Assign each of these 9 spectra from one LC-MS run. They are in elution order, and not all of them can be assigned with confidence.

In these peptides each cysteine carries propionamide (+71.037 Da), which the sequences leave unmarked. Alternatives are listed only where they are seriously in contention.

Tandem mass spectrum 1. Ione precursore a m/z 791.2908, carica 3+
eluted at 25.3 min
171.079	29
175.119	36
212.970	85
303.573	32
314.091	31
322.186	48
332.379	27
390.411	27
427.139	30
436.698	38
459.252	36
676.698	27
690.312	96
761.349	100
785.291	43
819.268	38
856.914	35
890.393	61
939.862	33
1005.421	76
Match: CDHYNDCGDNSDEAGCHFR at M+1 (near certain, 98%)
Calculated mass: 2369.8484 Da
Intensity explained: 60%
Bond coverage: 9 of 18
Protein: Low-density lipoprotein receptor-related protein 2 (LRP2, F1N6H1)
Order not fixed by the main ion series: C1-H3, Y4-D6, C7-S11, G15-C16
Fragment assignments: 175.119: y1; 322.186: y2; 459.252: y3; 690.312: y5; 761.349: y6; 890.393: y7; 1005.421: y8; 427.139: b3; 819.268: b6; 436.698: y7-H2O^2

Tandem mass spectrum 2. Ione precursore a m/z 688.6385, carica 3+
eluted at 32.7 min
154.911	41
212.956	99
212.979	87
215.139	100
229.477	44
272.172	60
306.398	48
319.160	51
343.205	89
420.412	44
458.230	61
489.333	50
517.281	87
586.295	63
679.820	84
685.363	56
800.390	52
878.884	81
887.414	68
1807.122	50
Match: LEDDDRDVAM(+15.99)SDVQDAPR at M+1 (very likely, 90%)
Calculated mass: 2061.8909 Da
Intensity explained: 37%
Bond coverage: 6 of 17
Protein: Nuclear RNA export factor 1 (NXF1, Q1RMS5)
Order not fixed by the main ion series: L1-M10, Q14-D15, P17-R18
Fragment assignments: 272.172: y2; 343.205: y3; 586.295: y5; 685.363: y6; 800.390: y7; 887.414: y8; 215.139: a2

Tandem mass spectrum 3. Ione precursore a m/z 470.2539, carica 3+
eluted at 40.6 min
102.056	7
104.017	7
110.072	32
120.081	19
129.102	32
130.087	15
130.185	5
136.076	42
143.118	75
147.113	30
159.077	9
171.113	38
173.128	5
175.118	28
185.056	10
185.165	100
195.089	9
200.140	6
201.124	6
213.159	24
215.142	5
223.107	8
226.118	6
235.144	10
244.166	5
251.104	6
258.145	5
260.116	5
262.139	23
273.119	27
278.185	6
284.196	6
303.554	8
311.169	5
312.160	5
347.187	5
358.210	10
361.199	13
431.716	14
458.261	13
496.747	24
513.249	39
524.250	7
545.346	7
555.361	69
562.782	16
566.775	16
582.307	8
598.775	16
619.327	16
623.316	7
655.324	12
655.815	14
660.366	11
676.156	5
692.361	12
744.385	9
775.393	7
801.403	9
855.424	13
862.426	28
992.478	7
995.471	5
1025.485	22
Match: AVLVYSDDKLER at M+1 (near certain, 99%)
Calculated mass: 1406.7405 Da
Intensity explained: 33%
Bond coverage: 8 of 11
Protein: Atrial natriuretic peptide receptor 3 (NPR3, P10730)
Order not fixed by the main ion series: A1-V2, K9-E11
Fragment assignments: 175.118: y1; 545.346: y4; 660.366: y5; 775.393: y6; 862.426: y7; 431.716: y7^2; 1025.485: y8; 513.249: y8^2; 562.782: y9^2; 619.327: y10^2; 171.113: b2; 284.196: b3; 143.118: a2; 102.056: immonium E; 136.076: immonium Y

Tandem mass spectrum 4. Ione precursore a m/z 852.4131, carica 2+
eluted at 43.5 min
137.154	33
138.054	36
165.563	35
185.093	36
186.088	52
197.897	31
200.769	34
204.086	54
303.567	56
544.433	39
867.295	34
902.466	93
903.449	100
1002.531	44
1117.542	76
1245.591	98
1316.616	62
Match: GQTTAQDVAN(+0.98)LDSVQR (toss-up, 60%); or GQTTAQDVANLDSVQ(+0.98)R (long shot, 20%)
The fragments leave the site open.
Fragment assignments (top candidate): 903.449: y8; 1002.531: y9; 1117.542: y10; 1245.591: y11; 186.088: b2

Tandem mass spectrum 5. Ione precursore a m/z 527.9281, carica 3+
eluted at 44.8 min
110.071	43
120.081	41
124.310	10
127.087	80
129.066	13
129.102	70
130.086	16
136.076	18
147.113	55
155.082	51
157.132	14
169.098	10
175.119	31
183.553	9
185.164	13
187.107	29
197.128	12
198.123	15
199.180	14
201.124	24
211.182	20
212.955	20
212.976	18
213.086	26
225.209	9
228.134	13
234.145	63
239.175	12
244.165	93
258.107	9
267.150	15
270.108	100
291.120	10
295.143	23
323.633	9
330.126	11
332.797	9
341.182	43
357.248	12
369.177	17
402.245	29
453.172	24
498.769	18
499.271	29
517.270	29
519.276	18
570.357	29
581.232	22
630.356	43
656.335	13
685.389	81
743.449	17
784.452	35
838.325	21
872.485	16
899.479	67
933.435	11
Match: HDEAQQELLDQVR at M+1 (near certain, 99%)
Calculated mass: 1579.7590 Da
Intensity explained: 19%
Bond coverage: 8 of 12
Protein: Golgin A4 (GOLGA4, A0A3Q1N365)
Order not fixed by the main ion series: H1-A4, Q11-V12
Fragment assignments: 175.119: y1; 402.245: y3; 517.270: y4; 630.356: y5; 743.449: y6; 872.485: y7; 453.172: b4; 581.232: b5; 291.120: b5^2; 838.325: b7; 656.335: y11-NH3^2; 110.071: immonium H

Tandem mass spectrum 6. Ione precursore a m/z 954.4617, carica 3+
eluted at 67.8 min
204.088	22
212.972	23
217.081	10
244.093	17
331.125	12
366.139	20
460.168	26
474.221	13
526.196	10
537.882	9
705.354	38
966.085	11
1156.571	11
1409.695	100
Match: SENEIASFSLDSAVPGVESQHQITEGK at M+2 (toss-up, 60%)
Fragment assignments: 1156.571: y10; 1409.695: y13; 705.354: y13^2; 217.081: b2; 331.125: b3; 460.168: b4; 244.093: int. EN

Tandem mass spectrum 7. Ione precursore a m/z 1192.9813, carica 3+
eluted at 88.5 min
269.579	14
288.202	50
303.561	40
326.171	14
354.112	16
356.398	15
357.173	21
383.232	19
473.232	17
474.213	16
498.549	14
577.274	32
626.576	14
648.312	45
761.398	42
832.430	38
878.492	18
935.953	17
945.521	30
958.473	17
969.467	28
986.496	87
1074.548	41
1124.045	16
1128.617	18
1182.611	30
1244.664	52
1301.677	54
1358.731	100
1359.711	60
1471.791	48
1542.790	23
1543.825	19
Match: AM(+15.99)INEIANLPVPTIAAIDGLALGGGLELALACDIR at M+1 (very likely, 90%)
Calculated mass: 3574.9103 Da
Intensity explained: 56%
Bond coverage: 12 of 34
Protein: AU RNA binding methylglutaconyl-CoA hydratase (AUH, A0AAA9S6Z7)
Order not fixed by the main ion series: A1-L9, P10-V11, P12-A21, L22-G23, G25-L26, C32-D33, I34-R35
Fragment assignments: 288.202: y2; 577.274: y4; 648.312: y5; 761.398: y6; 832.430: y7; 945.521: y8; 1074.548: y9; 1244.664: y11; 1301.677: y12; 1471.791: y14; 986.496: b9; 1182.611: b11; 969.467: b9-NH3; 357.173: int. INE

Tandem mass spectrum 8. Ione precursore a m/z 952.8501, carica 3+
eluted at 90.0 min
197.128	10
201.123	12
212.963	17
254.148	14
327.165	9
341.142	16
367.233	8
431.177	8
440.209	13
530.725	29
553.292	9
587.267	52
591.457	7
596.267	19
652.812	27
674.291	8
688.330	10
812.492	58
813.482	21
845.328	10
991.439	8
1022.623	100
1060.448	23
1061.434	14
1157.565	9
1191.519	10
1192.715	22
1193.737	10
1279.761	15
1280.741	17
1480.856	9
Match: QMM(+15.99)ENLVESILASLSGLPIPNEVLLK at M+2 (long shot, 30%); or QM(+15.99)MENLVESILASLSGLPIPNEVLLK at M+2 (long shot, 30%)
The fragments leave the site open.
Fragment assignments (top candidate): 812.492: y7; 1022.623: y9; 1192.715: y11; 1279.761: y12; 991.439: b8; 1191.519: b10; 1060.448: b9-H2O; 1061.434: b9-NH3; 201.123: int. SI

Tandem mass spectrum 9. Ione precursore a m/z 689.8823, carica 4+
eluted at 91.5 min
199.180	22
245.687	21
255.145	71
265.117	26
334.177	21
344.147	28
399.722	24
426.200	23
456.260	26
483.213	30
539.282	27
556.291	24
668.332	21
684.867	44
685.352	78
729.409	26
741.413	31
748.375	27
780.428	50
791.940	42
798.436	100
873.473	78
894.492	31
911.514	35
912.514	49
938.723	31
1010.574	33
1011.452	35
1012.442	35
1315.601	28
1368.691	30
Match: EKADIQLLVYTIDDLIDKLSTIVH at M+1 (very likely, 90%)
Calculated mass: 2754.5055 Da
Intensity explained: 73%
Bond coverage: 9 of 23
Protein: Palmitoyl-protein thioesterase ABHD10, mitochondrial (ABHD10, Q5E9H9)
Order not fixed by the main ion series: E1-Q6, D13-I16, D17-I22, V23-H24
Fragment assignments: 255.145: y2; 912.514: y8; 684.867: y12^2; 741.413: y13^2; 791.940: y14^2; 873.473: y15^2; 685.352: b6; 798.436: b7; 399.722: b7^2; 911.514: b8; 456.260: b8^2; 1010.574: b9; 426.200: b4-H2O; 539.282: b5-H2O; 668.332: b6-NH3; 334.177: b6-H2O^2; 780.428: b7-H2O; 894.492: b8-NH3; 265.117: int. YT; 344.147: int. IDD

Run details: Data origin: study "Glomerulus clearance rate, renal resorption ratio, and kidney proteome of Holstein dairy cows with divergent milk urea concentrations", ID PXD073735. Source organism: Bos taurus. Experimental condition: strain: German Holstein; material: kidney cortex and medulla; medium: total mixed ration, 15% crude protein. Proteolysis: trypsin. Data acquired on Q Exactive HF.